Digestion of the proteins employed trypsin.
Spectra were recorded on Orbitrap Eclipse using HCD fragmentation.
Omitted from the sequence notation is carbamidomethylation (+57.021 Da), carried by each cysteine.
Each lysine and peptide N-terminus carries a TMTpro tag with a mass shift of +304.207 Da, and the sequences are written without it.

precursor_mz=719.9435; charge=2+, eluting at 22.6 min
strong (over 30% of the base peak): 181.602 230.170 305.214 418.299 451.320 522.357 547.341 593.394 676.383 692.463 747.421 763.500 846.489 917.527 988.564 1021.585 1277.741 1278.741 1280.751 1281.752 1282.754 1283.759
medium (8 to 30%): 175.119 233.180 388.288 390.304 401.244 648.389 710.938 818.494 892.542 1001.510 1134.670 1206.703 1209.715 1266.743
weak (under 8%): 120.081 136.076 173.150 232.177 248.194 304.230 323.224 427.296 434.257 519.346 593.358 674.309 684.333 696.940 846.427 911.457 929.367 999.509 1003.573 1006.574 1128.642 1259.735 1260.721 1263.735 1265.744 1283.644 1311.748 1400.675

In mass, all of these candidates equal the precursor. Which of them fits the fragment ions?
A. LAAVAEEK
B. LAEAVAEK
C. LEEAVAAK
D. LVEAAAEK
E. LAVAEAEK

Select C (LEEAVAAK). Matched b and y ions by option: 4 for A, 4 for B, 14 for C, 4 for D and 4 for E.

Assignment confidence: 99%
Explained peaks: 846.489 b5, 747.421 b4, 593.394 y3, 917.527 b6, 676.383 b3, 451.320 y1, 418.299 b1, 522.357 y2, 988.564 b7, 305.214 intact tag, 547.341 b2, 1021.585 y7, 692.463 y4, 763.500 y5, 892.542 y6, 390.304 a1, 710.938 prec-H2O++, 818.494 a5, 648.389 a3, 1003.573 y7-H2O, 519.346 a2